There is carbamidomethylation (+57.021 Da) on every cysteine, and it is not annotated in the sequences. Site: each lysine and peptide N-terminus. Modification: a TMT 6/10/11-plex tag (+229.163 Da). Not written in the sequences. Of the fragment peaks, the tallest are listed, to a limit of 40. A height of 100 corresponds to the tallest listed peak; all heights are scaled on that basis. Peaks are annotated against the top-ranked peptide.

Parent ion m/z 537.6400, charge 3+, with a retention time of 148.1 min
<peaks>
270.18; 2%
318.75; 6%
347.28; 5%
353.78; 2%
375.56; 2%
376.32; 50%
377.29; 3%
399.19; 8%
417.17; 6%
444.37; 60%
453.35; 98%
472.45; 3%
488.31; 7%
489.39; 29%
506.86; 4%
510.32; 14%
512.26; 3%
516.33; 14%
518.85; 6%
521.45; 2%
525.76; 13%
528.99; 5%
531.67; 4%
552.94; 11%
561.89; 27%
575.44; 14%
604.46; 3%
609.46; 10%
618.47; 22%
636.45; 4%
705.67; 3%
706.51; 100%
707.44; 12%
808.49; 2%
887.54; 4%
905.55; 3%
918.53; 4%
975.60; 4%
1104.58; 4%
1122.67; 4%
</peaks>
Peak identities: 376.32 = y1 | 489.39 = y2 | 636.45 = y3 | 318.75 = y3²⁺ | 347.28 = y4²⁺ | 808.49 = y5 | 905.55 = y6 | 453.35 = y6²⁺ | 518.85 = y7²⁺ | 575.44 = b3 | 706.51 = b4 | 918.53 = b6 | 975.60 = b7 | 488.31 = b7²⁺ | 1122.67 = b8 | 561.89 = b8²⁺ | 472.45 = y2-NH3 | 1104.58 = b8-H2O | 552.94 = b8-H2O²⁺ | 609.46 = b9-H2O²⁺ | 618.47 = y3-H2O or b9²⁺ | 377.29 = y1 isotope | 707.44 = b4 isotope
Suggested sequence: VFVMPN[Deamidated]GM[Oxidation]LK - high, 99%
Chemical formula: C68[13C]8H125N13[15N]2O18S2 | Theoretical neutral mass: 1609.8978 Da | Mass error: +0.3 ppm | Intensity explained: 74% | Backbone bonds with an ion: 7 of 9 | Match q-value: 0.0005 | From protein: Proteasome activator complex subunit 3 (PSME3, P61289) | Location: 101-110 | Measured neutral mass: 1609.898 Da

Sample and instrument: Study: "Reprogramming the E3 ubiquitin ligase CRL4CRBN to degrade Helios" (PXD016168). The analysed material came from Homo sapiens. Experimental condition: run type: fraction series; strain: Jurkat; material: cells; health: T-cell acute lymphoblastic leukemia cell line; time: 4 hours; tmt channels: vehicle (DMSO) x3, ALV1 1 µM, ALV2 1 µM; fraction: 15. The proteins had been digested by trypsin. Acquisition details: instrument Orbitrap Fusion Lumos, fragmentation CID. Low-resolution MS/MS; allow 0.5 m/z on fragment masses.